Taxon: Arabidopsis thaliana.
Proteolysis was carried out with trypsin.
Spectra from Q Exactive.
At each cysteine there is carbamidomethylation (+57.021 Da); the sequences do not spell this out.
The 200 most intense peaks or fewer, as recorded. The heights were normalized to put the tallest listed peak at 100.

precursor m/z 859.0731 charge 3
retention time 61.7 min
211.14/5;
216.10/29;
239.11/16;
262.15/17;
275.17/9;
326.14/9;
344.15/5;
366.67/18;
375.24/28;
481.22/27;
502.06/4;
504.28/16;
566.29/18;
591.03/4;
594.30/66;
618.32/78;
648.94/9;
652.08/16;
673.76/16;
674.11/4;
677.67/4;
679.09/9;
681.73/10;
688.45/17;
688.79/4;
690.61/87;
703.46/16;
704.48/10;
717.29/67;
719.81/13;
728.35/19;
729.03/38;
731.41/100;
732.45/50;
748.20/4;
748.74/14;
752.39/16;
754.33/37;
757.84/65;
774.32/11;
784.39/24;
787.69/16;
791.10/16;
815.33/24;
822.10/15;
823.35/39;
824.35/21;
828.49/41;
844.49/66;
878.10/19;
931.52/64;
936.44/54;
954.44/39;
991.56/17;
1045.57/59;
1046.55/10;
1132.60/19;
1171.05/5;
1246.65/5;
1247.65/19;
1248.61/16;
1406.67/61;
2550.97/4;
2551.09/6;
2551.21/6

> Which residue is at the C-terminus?
Arginine, i.e. R.

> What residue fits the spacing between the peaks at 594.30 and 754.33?
Observed difference: 160.03. Matching residue: cysteine (C) with carbamidomethylation. Residue mass: 160.03.

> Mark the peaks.
y(2) 262.15 | y(3) 375.24 | y(4) 504.28 | y(5) 618.32 | y(6) 731.41 | y(7) 844.49 | y(8) 931.52 | y(9) 1045.57 | y(10) 1132.60 | y(11) 1246.65 | y(12) 1406.67 | b(2) 239.11 | b(4) 481.22 | b(5) 594.30 | b(6) 754.33 | b(8) 954.44 | b(7)-H2O 823.35 | b(8)-H2O 936.44 | internal TN 216.10 | internal TNQ-H2O 326.14 | internal TNQ 344.15 | b(7)-H2O iso1 824.35

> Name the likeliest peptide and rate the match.
HTNQLCSISQCNSNSLLNEISR
Confidence: secure, 99%

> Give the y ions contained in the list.
y2, y3, y4, y5, y6, y7, y8, y9, y10, y11 and y12.

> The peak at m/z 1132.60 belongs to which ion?
The ion at m/z 1132.60 is y(10), corresponding to the last 10 residues (SNSLLNEISR), charge 1+.

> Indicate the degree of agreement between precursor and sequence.
m/z (calc) = 859.0711; error = +2.3 ppm.